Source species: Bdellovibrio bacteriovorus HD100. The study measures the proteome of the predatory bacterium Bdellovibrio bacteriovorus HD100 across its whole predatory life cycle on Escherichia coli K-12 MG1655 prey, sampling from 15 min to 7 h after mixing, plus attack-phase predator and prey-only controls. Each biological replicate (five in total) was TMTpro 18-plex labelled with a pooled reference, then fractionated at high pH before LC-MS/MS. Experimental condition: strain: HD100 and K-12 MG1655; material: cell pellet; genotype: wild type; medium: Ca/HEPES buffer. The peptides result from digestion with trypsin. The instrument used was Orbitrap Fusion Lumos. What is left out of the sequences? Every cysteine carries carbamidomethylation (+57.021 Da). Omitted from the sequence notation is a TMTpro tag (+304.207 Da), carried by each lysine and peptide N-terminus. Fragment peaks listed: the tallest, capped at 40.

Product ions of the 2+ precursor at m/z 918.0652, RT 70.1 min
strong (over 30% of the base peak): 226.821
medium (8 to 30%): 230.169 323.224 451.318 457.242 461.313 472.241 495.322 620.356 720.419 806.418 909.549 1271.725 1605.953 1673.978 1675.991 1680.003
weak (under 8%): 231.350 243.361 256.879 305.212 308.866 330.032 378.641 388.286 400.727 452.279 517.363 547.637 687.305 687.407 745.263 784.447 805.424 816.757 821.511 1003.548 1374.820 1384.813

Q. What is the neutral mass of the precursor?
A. Mass (neutral) 1834.116 Da, computed as (m/z − 1.00728) × 2.

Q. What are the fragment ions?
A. tag ion = 305.212, y1+ = 451.318, b1+ = 461.313, b3+ = 687.407, y4+ = 821.511, prec-NH3++ = 909.549, b8+ = 1271.725, y9+ = 1374.820, b9+ = 1384.813

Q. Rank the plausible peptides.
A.
* RPETLLQEIK 0.98